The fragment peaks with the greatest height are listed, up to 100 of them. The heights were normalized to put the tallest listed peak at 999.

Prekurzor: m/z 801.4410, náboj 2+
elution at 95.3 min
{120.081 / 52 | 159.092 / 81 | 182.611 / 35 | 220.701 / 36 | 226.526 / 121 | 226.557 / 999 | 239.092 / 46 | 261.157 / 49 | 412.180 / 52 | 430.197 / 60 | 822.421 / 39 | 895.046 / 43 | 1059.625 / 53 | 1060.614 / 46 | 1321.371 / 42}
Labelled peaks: y_2 (261.157), y_10 (1059.625), b_4 (430.197), b_4-H2O (412.180)
Matches:
1. [+42.0106]-GTQTIGTEIVSVINK (0.60)
Measured neutral mass: 1600.867 Da

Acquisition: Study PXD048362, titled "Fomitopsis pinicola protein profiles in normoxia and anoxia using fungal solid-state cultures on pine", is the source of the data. The sample was obtained from Fomitopsis pinicola. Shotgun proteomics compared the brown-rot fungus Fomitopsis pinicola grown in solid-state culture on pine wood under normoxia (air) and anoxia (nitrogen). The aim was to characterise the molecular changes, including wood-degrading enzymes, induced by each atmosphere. enzyme=trypsin. The experiment used Orbitrap Exploris 480 as its mass spectrometer.